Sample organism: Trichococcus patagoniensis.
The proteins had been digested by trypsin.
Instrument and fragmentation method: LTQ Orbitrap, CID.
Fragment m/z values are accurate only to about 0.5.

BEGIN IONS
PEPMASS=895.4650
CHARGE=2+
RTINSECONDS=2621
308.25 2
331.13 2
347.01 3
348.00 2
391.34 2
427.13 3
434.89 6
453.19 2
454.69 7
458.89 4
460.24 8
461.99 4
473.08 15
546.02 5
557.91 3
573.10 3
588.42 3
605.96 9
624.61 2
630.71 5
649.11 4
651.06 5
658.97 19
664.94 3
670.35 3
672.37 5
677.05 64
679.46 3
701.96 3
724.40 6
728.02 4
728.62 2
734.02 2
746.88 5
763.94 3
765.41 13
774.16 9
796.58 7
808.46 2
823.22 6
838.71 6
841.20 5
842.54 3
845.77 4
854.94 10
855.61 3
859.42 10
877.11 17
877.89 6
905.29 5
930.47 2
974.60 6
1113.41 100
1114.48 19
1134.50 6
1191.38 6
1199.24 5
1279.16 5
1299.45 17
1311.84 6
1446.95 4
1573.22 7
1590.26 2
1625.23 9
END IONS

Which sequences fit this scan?
ELTM[Oxidation]WPNESIIELAK
Confidence: probable

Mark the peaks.
331.13 y3, 460.24 y4, 473.08 b4-H2O, 573.10 y5, 649.11 a5, 658.97 b5-H2O, 677.05 b5, 765.41 y13-H2O++, 774.16 b6, 1113.41 y10, 1114.48 y10 13C, 1199.24 b10-H2O, 1299.45 y11

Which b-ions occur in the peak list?
b5 and b6.